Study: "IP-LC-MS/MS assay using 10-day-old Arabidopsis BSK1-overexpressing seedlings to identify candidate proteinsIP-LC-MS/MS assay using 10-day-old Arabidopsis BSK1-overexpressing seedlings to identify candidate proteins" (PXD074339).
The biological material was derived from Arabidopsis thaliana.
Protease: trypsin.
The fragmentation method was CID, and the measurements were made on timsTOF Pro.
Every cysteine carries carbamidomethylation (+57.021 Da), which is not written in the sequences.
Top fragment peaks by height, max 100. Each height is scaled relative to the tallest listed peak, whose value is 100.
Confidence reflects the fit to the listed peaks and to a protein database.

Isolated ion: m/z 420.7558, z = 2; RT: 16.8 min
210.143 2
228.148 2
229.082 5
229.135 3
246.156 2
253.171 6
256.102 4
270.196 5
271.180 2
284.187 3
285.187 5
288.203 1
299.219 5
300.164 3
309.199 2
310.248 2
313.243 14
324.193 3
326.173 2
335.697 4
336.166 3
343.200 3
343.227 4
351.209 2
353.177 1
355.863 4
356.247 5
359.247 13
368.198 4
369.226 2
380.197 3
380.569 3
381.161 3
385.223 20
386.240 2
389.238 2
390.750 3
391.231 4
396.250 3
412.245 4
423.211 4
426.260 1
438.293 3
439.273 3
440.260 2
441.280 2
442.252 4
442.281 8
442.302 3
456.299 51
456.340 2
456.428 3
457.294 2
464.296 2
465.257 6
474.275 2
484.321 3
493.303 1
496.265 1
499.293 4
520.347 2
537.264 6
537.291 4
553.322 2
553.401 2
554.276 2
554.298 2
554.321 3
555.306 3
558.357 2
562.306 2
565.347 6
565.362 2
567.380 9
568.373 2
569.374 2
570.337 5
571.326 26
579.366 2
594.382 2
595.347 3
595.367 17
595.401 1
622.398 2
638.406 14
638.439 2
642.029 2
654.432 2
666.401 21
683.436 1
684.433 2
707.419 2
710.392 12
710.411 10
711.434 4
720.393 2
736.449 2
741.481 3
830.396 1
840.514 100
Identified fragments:
m/z 246.156: y2
m/z 359.247: y3
m/z 456.299: y4
m/z 571.326: y5
m/z 270.196: b2
m/z 385.223: b3
m/z 595.367: b5
m/z 666.401: b6
m/z 228.148: y2-H2O
m/z 229.135: y2-NH3
m/z 439.273: y4-NH3
m/z 553.322: y5-H2O
m/z 554.298: y5-NH3
m/z 710.392: y6-NH3
m/z 253.171: b2-NH3
m/z 368.198: b3-NH3
m/z 465.257: b4-NH3
m/z 638.406: a6
m/z 412.245: parent-NH3^2
m/z 840.514: parent
m/z 326.173: int(DPI)
Peptide: LRDPIAR
How sure: 0.50
Next best: IRDPLAR, 0.50